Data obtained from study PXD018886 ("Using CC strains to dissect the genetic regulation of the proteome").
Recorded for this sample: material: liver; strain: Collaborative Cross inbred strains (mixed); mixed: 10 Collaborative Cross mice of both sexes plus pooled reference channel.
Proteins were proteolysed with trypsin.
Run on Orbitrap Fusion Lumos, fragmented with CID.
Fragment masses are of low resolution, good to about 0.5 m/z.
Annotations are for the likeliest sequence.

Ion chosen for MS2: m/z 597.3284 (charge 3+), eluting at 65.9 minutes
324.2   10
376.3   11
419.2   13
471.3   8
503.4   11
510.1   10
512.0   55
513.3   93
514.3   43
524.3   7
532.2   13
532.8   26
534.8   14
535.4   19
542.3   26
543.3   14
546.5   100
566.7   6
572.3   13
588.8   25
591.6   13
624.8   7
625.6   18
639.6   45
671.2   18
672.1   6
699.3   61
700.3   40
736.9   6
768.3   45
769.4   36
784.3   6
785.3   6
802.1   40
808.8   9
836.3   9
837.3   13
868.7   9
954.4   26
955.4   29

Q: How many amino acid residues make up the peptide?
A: Number of residues: 12.

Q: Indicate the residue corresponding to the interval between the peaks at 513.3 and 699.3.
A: Taking the difference yields 186.0, in agreement with tryptophan (W), residue mass 186.1.

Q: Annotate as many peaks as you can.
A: 419.2 y6++ | 471.3 b2 | 512.0 y7++ | 513.3 y4 | 524.3 b3-H2O | 542.3 b3 | 546.5 b7++ | 591.6 p-H2O+++ | 624.8 y9++ | 639.6 b8++ | 699.3 y5 | 768.3 b5 | 808.8 b11++ | 836.3 y6 | 954.4 b6

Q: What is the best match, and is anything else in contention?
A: (+229.16)-QIAPEWHWPQLR
Probability correct: 99%

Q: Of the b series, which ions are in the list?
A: b2, b3, b5, b6, b7, b8 and b11.

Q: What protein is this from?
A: Diphosphomevalonate decarboxylase (Mvd, Q99JF5), residues 186 to 197.

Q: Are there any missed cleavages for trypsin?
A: There are none.